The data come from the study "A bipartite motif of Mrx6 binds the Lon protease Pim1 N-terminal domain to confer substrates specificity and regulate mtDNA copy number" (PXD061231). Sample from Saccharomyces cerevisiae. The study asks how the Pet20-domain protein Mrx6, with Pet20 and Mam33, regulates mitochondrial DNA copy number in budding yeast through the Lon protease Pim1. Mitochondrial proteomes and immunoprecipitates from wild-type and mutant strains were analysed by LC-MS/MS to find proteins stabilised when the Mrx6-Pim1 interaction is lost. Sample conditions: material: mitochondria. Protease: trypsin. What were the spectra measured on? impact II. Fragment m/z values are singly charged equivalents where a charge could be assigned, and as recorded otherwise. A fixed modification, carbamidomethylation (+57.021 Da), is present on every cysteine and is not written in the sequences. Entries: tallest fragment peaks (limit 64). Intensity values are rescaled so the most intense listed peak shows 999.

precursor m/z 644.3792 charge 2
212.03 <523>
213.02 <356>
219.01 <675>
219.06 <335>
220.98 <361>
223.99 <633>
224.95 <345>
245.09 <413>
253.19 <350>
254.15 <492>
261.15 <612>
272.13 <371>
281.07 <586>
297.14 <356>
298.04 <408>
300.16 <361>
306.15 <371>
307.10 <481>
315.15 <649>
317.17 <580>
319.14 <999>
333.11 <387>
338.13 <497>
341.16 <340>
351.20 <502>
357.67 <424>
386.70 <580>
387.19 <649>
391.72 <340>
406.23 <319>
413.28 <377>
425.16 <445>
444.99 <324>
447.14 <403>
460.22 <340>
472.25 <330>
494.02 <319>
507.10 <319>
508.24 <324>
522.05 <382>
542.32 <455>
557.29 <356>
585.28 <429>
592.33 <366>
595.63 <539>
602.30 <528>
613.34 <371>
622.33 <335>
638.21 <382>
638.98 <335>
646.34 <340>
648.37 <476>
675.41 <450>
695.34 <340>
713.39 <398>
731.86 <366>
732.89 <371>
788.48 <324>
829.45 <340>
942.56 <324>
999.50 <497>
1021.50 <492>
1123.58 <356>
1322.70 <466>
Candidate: ASLDLISAISAVK
Posterior probability: 90%
PTMs: none
Chemical formula: C57H102N14O19
Calculated monoisotopic mass: 1286.7446 Da
Precursor error: -0.6 ppm
Share of listed intensity explained: 8%
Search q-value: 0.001
Species: Saccharomyces cerevisiae
Matched peaks:
b3-H2O: 254.15
b4: 387.19
b6: 613.34
y7: 675.41
y8: 788.48